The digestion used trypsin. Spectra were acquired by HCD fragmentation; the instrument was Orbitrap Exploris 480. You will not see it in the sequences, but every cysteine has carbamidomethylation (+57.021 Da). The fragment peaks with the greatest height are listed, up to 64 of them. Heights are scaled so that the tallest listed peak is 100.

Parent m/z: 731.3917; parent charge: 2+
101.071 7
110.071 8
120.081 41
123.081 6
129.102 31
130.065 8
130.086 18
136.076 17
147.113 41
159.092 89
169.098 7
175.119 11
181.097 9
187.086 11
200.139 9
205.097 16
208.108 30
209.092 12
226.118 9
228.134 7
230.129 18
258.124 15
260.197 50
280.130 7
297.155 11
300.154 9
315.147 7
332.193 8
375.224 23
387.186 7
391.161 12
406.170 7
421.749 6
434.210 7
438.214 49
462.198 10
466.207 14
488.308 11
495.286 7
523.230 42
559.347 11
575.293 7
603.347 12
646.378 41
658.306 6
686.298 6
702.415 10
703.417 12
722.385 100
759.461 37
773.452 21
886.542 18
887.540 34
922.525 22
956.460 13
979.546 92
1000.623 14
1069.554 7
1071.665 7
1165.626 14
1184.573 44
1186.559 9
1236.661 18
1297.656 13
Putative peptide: QPAWGYISALDLK, confident
Mods: none
Monoisotopic mass: 1460.7664 Da
Mass error: +1.7 ppm
Backbone bonds with an ion: 11 of 12
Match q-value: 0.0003
Neutral mass: 1460.769 Da
Residues the ladder does not order: Q1-P2
Assignments:
101.071 7 a1
110.071 8 unassigned
120.081 41 unassigned
123.081 6 unassigned
129.102 31 y1-H2O
130.065 8 unassigned
130.086 18 y1-NH3
136.076 17 imm(Y)
147.113 41 y1
159.092 89 imm(W)
169.098 7 int. PA
175.119 11 unassigned
181.097 9 unassigned
187.086 11 unassigned
200.139 9 unassigned
205.097 16 unassigned
208.108 30 b2-H2O
209.092 12 b2-NH3
226.118 9 b2
228.134 7 unassigned
230.129 18 int. AW-CO
258.124 15 int. AW
260.197 50 y2
280.130 7 b3-NH3
297.155 11 b3
300.154 9 int. ALD
315.147 7 int. AWG
332.193 8 unassigned
375.224 23 y3
387.186 7 int. SALD
391.161 12 unassigned
406.170 7 unassigned
421.749 6 unassigned
434.210 7 unassigned
438.214 49 unassigned
462.198 10 unassigned
466.207 14 b4-NH3
488.308 11 y4
495.286 7 unassigned
523.230 42 b5-NH3
559.347 11 y5
575.293 7 unassigned
603.347 12 unassigned
646.378 41 y6
658.306 6 unassigned
686.298 6 b6-NH3
702.415 10 unassigned
703.417 12 unassigned
722.385 100 prec-H2O 2+
759.461 37 y7
773.452 21 unassigned
886.542 18 unassigned
887.540 34 unassigned
922.525 22 y8
956.460 13 b9-H2O
979.546 92 y9
1000.623 14 unassigned
1069.554 7 b10-H2O
1071.665 7 unassigned
1165.626 14 y10
1184.573 44 b11-H2O
1186.559 9 unassigned
1236.661 18 y11
1297.656 13 b12-H2O